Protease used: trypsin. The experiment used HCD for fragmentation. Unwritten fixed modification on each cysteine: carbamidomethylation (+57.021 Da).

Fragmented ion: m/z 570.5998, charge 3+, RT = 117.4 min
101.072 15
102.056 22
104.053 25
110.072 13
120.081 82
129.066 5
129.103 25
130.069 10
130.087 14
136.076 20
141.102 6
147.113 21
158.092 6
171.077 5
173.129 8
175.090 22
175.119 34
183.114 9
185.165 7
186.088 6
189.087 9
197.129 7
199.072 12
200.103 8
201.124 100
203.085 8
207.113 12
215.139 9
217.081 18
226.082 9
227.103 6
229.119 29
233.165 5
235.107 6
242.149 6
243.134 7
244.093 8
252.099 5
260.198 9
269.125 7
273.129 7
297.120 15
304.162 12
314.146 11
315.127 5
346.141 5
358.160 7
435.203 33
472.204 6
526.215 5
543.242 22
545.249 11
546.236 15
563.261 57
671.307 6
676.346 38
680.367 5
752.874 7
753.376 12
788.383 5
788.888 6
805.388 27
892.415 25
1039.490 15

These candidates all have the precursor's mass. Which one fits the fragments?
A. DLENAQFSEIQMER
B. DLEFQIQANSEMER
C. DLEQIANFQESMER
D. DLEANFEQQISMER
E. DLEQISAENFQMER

A, DLENAQFSEIQMER.

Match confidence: firm, 99%
Ion assignments:
  101.072 Q immonium
  102.056 E immonium
  104.053 M immonium
  120.081 F immonium
  158.092 y1-NH3
  175.119 y1
  186.088 int NA
  189.087 int SE-CO
  199.072 int SE-H2O
  200.103 int AQ
  201.124 a2
  207.113 int FS-CO
  215.139 int LE-CO
  217.081 int SE
  226.082 int EN-H2O
  229.119 b2
  235.107 int FS
  242.149 int IQ
  243.134 int LE
  244.093 int EN
  273.129 y4-H2O^2
  304.162 y2
  314.146 int NAQ
  358.160 b3
  435.203 y3
  472.204 b4
  526.215 b5-NH3
  543.242 b5
  545.249 y4-H2O
  546.236 y4-NH3
  563.261 y4
  671.307 b6
  676.346 y5
  805.388 y6
  892.415 y7
  1039.490 y8